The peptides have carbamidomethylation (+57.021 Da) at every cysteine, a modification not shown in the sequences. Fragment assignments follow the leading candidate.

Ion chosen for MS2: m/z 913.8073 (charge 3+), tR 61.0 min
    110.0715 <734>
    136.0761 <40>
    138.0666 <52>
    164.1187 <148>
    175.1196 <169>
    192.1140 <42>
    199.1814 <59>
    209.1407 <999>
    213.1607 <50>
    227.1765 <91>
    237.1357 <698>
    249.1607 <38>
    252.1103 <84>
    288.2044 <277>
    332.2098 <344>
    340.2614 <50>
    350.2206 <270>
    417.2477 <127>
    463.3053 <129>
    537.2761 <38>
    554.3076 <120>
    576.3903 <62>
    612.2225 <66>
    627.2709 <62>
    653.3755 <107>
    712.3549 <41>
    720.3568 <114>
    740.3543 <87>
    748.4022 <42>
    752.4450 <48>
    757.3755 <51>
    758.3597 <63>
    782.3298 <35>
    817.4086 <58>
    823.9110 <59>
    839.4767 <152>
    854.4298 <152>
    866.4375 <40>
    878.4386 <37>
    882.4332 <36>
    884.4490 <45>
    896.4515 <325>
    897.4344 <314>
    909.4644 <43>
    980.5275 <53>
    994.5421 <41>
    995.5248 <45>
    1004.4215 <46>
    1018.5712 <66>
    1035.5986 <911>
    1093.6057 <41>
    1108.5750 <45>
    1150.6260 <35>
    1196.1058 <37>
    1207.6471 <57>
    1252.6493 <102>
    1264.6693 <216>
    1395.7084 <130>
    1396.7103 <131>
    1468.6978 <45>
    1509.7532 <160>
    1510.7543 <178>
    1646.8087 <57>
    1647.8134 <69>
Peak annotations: immonium H at 110.0715 | y1+ at 175.1196 | int II-CO at 199.1814 | a2+ at 209.1407 | int VI at 213.1607 | int II at 227.1765 | b2+ at 237.1357 | int HN at 252.1103 | y2+ at 288.2044 | b3-H2O+ at 332.2098 | int IIL at 340.2614 | b3+ at 350.2206 | y3+ at 417.2477 | b4+ at 463.3053 | y4-NH3+ at 537.2761 | y4+ at 554.3076 | b5+ at 576.3903 | y5+ at 653.3755 | y6+ at 752.4450 | y15++ at 823.9110 | y7+ at 839.4767 | b9+ at 980.5275 | y9-NH3+ at 1018.5712 | y9+ at 1035.5986 | b10+ at 1093.6057 | y10+ at 1150.6260 | y11+ at 1207.6471 | y12+ at 1264.6693 | y13+ at 1395.7084 | y13+ isotope at 1396.7103 | y14+ at 1509.7532 | y14+ isotope at 1510.7543 | y15+ at 1646.8087 | y15+ isotope at 1647.8134
Peptide call: HVIILMTDGLHNMGGDPVSVVHEIR
Confidence: very high, 99%
Theoretical neutral mass: 2738.3996 Da
Cleavages seen: 19 of 24
Measured neutral mass: 2738.400 Da
Stretches of unproven order: H1-V2, M6-G9, P17-V18

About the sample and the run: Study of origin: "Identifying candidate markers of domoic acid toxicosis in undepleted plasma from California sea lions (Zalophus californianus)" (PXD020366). The sample analysed here came from Zalophus californianus. Experimental condition: material: plasma, undepleted. Proteolysis was carried out with trypsin. MS used: Orbitrap Fusion Lumos.